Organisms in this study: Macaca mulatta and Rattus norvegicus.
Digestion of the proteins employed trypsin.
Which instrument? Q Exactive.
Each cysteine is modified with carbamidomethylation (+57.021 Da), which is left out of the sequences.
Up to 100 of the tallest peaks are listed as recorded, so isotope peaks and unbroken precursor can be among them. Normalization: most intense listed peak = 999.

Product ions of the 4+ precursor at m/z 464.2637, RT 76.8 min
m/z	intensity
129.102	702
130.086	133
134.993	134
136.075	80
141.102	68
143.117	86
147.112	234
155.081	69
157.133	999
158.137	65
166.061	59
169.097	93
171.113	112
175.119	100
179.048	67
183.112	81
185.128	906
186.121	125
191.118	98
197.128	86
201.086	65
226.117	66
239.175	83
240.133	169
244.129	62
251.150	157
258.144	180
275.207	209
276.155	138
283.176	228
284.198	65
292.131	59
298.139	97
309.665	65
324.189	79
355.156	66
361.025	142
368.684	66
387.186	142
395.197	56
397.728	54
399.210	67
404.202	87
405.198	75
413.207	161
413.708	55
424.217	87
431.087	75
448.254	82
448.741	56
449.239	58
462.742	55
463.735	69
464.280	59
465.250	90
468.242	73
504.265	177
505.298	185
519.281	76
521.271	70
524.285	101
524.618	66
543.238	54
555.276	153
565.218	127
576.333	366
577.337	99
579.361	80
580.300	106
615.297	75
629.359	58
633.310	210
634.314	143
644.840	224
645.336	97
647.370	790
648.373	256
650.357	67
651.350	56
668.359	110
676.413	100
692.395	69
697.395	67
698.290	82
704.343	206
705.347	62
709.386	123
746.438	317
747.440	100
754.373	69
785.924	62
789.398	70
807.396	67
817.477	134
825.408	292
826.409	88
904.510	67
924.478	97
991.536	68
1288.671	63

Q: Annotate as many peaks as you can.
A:
147.112	y1
275.207	y2
505.298	y4
576.333	y5
647.370	y6
324.189	y6^2+
746.438	y7
817.477	y8
904.510	y9
991.536	y10
1288.671	y13
644.840	y13^2+
785.924	y16^2+
524.285	y16^3+
185.128	b2
284.198	b3
519.281	b11^2+
129.102	y1-18
130.086	y1-17
629.359	y6-18
157.133	a2
141.102	PA-28 internal
143.117	AV-28 internal
155.081	PG internal
169.097	PA internal
171.113	AV internal
186.121	GK internal
197.128	VP internal
201.086	AE internal
226.117	AAT-18 internal
240.133	EK-18 internal
244.129	AAT internal
258.144	EK internal
283.176	PGK internal
298.139	PAE internal
543.238	PAESSA internal
158.137	a2 13C
524.618	y16^3+ 13C
577.337	y5 13C
645.336	y13^2+ 13C
648.373	y6 13C
747.440	y7 13C

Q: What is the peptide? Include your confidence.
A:
- ALVPGKPAESSAVAATEKK | 99%

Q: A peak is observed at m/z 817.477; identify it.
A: That peak, m/z 817.477, is y8: the last 8 residues (AVAATEKK), charge 1+.

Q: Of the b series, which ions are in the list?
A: b2, b3 and b11.

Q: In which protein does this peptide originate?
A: NADH dehydrogenase [ubiquinone] 1 alpha subcomplex subunit 7 (EGK_10039, A0A8J8XV89, Macaca mulatta), residues 75 to 93.

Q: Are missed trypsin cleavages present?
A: After K18; 1 in total.